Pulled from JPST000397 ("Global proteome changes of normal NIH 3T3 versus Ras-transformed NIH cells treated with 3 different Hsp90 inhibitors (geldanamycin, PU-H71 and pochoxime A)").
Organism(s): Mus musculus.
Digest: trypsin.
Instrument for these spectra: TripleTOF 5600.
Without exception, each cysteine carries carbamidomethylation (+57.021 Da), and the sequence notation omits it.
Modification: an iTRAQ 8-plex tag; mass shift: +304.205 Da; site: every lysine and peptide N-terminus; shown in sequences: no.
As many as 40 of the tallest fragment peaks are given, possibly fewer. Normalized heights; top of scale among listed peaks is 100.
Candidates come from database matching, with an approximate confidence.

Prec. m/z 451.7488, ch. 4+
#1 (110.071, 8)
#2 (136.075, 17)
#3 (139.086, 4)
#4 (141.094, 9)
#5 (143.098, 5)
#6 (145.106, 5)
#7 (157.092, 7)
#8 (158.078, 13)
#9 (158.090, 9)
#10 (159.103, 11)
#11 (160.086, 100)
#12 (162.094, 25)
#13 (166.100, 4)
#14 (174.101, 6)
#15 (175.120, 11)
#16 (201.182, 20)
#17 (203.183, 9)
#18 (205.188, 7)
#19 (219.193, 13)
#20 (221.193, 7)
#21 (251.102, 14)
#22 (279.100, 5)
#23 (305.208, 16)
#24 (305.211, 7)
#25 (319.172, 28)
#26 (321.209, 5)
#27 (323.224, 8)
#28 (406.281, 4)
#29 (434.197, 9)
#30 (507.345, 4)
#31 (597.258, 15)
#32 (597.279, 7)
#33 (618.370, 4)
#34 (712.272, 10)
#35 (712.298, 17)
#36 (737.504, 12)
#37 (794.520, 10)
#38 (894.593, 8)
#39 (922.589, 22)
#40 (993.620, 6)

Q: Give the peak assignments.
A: y1+ +R = 175.120, y3+ +GS = 319.172, y3++ = 160.086, y4+ +D = 434.197, y5+ +Y = 597.258, y6+ +D = 712.298, b1+ +K = 737.504, b2+ +G = 794.520, b3+ +Q = 922.589, b4+ +A = 993.620, y1-NH3+ = 158.090, a3+ = 894.593, imm(Y) = 136.075, cleaved tag = 305.211

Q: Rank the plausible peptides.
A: KGQAVDYDGSR
Reliability: 0.99
Other possibilities: none found